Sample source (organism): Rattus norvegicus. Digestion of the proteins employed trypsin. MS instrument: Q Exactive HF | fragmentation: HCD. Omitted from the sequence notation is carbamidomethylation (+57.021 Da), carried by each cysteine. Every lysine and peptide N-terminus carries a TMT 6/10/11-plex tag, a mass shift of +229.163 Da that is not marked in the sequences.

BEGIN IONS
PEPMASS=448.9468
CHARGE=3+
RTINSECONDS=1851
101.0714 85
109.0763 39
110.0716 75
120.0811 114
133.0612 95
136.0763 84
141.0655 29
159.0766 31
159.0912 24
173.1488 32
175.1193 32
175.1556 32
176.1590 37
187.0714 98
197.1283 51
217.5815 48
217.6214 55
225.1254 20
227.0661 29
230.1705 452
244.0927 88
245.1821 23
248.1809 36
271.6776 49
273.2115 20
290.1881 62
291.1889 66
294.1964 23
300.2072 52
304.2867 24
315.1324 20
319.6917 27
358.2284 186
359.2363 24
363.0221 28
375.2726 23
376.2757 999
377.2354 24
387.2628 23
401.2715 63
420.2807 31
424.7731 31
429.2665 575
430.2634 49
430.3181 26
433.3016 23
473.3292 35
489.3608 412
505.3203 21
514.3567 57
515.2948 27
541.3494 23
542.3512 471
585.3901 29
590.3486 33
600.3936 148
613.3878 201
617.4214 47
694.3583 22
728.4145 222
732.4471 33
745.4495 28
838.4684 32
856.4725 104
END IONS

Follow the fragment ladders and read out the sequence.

With m/z 448.9468 and charge 3+, the precursor has a neutral mass of 1343.819 Da.

The y ions, taken from the C-terminus, build up from water plus a proton (19.018):
y1 376.2757: +357.2579 = K(+229.16)
y2 489.3608: +113.0851 = L/I
y3 617.4214: +128.0606 = Q
y4 732.4471: +115.0257 = D
End of the y ladder to MH+: 612.38 = a gap of unknown composition

b series read N-terminus first; origin at a proton (1.007):
b1 358.2284: +357.2211 = Q with the terminal +229.16
b2 429.2665: +71.0381 = A
b3 542.3512: +113.0847 = L/I
b4 613.3878: +71.0366 = A
b5 728.4145: +115.0267 = D
b6 856.4725: +128.0580 = Q
Remainder from the last b ion to MH+ minus water: 470.34 = a gap that fits K(+229.16) + L/I (order open)

The matched peptide is QALADQLK, calculated mass 1343.818 Da. Note that the steps do not separate L from I.

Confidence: firm, 99%
Matched peaks:
101.07: immonium Q
159.08: internal AD-CO
187.07: internal AD
230.17: intact tag
244.09: internal DQ
245.18: y(2)++
315.13: internal ADQ
358.23: b(1)
376.28: y(1)
401.27: a(2)
429.27: b(2)
489.36: y(2)
514.36: a(3)
542.35: b(3)
585.39: a(4)
600.39: y(3)-NH3
613.39: b(4)
617.42: y(3)
728.41: b(5)
732.45: y(4)
838.47: b(6)-H2O
856.47: b(6)